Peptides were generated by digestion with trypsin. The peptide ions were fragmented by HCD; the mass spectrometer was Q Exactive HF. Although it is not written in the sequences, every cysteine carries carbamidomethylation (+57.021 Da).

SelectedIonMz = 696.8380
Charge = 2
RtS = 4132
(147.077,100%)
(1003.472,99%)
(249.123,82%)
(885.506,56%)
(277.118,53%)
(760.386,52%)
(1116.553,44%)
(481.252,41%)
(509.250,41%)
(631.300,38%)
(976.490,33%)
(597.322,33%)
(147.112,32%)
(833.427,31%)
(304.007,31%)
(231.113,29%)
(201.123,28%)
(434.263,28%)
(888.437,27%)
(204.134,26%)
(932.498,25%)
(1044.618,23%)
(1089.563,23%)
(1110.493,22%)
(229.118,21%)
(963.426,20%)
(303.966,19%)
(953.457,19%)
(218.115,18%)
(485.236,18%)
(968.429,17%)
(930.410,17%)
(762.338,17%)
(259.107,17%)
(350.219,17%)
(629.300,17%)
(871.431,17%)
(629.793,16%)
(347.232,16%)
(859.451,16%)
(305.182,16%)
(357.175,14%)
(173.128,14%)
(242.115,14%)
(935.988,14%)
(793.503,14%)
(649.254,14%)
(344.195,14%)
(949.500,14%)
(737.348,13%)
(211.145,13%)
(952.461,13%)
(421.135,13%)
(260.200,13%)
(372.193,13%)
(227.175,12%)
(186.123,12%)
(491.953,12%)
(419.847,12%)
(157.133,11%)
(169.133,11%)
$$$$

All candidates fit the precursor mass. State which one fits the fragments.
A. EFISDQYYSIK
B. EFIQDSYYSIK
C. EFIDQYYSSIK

C; EFIDQYYSSIK. Matched b and y ions by option: 6 for A, 7 for B and 10 for C.

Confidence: confident
Ion assignments:
| m/z | ion |
|---|---|
| 1003.47 | y(8) |
| 249.12 | a(2) |
| 277.12 | b(2) |
| 760.39 | y(6) |
| 1116.55 | y(9) |
| 597.32 | y(5) |
| 147.11 | y(1) |
| 434.26 | y(4) |
| 888.44 | y(7) |
| 259.11 | b(2)-H2O |
| 347.23 | y(3) |
| 357.18 | int(IDQ) |
| 260.20 | y(2) |
| 372.19 | b(3)-H2O |